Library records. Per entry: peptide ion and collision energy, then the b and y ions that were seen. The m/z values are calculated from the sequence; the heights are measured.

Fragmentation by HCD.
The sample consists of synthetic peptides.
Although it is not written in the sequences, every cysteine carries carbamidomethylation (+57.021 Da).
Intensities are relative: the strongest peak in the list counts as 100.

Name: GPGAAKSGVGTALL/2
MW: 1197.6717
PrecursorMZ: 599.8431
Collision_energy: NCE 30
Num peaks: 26
132.10 12 y1
155.08 8 b2
212.10 15 b3
245.19 55 y2
283.14 15 b4
316.22 3 y3
354.18 21 b5
363.20 2 b9^2+
391.71 2 b10^2+
442.24 29 b11^2+
477.75 34 b12^2+
482.27 11 b6
534.30 7 b13^2+
569.30 5 b7
571.33 2 y13^2+
626.33 4 b8
717.41 1 y8
725.39 18 b9
782.42 12 b10
845.51 6 y9
883.46 21 b11
916.55 7 y10
954.50 100 b12
987.58 3 y11
1044.60 4 y12
1067.58 10 b13

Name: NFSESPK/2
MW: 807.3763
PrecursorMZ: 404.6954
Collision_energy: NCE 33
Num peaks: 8
147.11 28 y1
244.17 100 y2
262.12 7 b2
331.20 49 y3
347.67 1 y6^2+
460.24 30 y4
547.27 100 y5
694.34 21 y6

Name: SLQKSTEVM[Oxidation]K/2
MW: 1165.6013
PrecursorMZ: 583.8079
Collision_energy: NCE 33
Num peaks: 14
147.11 55 y1
201.12 56 b2
294.15 69 y2
329.18 24 b3
387.70 8 b7^2+
393.22 32 y3
483.75 16 y8^2+
522.26 8 y4
540.29 10 y9^2+
623.31 23 y5
710.34 100 y6
838.43 79 y7
873.47 24 b8
966.49 30 y8

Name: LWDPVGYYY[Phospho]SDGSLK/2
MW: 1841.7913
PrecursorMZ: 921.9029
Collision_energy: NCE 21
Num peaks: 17
147.11 2 y1
260.20 2 y2
300.17 17 b2
404.25 3 y4
415.20 35 b3
611.32 18 b5
668.34 7 b6
714.81 100 y12^2+
772.32 51 y13^2+
831.40 10 b7
865.36 6 y14^2+
1012.40 13 y8
1175.47 6 y9
1232.49 35 y10
1331.56 2 y11
1428.61 34 y12
1543.64 19 y13